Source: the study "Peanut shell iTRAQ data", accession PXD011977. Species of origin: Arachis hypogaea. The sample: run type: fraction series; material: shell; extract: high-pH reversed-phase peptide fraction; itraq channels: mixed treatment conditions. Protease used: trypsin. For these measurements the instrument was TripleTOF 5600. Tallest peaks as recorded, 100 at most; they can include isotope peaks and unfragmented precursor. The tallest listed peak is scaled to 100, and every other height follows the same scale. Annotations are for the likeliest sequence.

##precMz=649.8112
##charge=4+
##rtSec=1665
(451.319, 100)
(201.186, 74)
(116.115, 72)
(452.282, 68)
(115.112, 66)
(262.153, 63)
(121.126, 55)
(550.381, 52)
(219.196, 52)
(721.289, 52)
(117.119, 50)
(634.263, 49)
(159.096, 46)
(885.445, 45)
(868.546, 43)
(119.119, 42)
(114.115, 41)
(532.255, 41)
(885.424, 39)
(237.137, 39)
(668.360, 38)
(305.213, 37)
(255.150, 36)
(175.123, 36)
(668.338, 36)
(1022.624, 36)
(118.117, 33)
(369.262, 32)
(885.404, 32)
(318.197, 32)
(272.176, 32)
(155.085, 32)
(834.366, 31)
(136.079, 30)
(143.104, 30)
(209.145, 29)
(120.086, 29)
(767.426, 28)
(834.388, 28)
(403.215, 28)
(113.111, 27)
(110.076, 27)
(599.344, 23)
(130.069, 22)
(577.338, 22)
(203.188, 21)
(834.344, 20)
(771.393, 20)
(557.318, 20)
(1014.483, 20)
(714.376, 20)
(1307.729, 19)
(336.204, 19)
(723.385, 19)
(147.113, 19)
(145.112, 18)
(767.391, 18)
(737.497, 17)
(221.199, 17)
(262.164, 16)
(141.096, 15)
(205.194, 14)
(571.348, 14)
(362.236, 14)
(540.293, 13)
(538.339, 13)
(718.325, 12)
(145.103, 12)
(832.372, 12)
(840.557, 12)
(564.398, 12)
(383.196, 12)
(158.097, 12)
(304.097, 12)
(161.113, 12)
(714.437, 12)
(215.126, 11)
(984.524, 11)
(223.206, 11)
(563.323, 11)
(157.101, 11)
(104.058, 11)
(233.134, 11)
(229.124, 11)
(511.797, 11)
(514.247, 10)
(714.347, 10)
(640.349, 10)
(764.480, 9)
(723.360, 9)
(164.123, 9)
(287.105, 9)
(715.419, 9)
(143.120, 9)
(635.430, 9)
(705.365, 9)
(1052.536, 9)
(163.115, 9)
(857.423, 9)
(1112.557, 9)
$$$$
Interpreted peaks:
y2 +PR: 272.176
y3 +M: 403.215
y4 +E: 532.255
y5 +W: 718.325
y6 +N: 832.372
b1^2 +[iTRAQ8plex]-K[iTRAQ8plex]: 369.262
b2 +M: 868.546
b4 +PG: 1022.624
b5^2 +M: 577.338
b7 +PG: 1307.729
y2-17: 255.150
y4-18: 514.247
a2: 840.557
tag ion: 305.213
reporter ion: 113.111
reporter ion: 114.115
reporter ion: 115.112
reporter ion: 116.115
reporter ion: 117.119
reporter ion: 118.117
reporter ion: 119.119
What it could be:
1) [iTRAQ8plex]-K[iTRAQ8plex]MPGMPGIDNDNWEMPR [99%]
Mods: an iTRAQ 8-plex tag on the N-terminus and an iTRAQ 8-plex tag on K1 | Formula: C98[13C]14H178N30[15N]2O32S3 | Calculated mass: 2595.2857 Da | Error: -26.9 ppm | Intensity explained: 27% | Order taken from the database: P3-G4, P6-G7, I8-D11, P16-R17